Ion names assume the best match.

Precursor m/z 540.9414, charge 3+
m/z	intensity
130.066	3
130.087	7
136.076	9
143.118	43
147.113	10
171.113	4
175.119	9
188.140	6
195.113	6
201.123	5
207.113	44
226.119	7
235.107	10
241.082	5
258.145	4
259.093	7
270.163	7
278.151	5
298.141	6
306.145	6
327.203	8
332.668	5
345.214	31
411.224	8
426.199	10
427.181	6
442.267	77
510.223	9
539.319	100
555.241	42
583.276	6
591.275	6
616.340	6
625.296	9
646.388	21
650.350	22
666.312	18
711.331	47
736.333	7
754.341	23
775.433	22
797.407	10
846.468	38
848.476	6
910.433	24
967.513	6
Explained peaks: y1 = 147.113; y3 = 345.214; y4 = 442.267; y5 = 539.319; y5++ = 270.163; y7 = 797.407; y9 = 967.513; b2 = 226.119; b4 = 426.199; b5 = 555.241; b7 = 711.331; y1-NH3 = 130.087; y3-H2O = 327.203; y6-H2O = 650.350; internal GI-CO = 143.118; internal GI = 171.113; internal PP = 195.113; internal EE-H2O = 241.082; internal EE = 259.093; internal PAE = 298.141; internal PAEE = 427.181; internal PAEEVG = 583.276
Top candidate: (+57.02)-APAEEVGIEEPPPTK
Match confidence: moderate, 75%

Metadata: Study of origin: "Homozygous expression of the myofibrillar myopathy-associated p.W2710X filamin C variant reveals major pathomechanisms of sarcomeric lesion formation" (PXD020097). Organism of origin: Mus musculus. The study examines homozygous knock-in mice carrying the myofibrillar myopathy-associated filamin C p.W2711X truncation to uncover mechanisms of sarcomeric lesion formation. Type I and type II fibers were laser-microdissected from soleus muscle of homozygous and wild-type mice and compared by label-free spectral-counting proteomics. Conditions of this sample: material: soleus muscle fiber sarcoplasm, laser-microdissected; extract: tryptic digest. For digestion, trypsin was used. The instrument used was Q Exactive.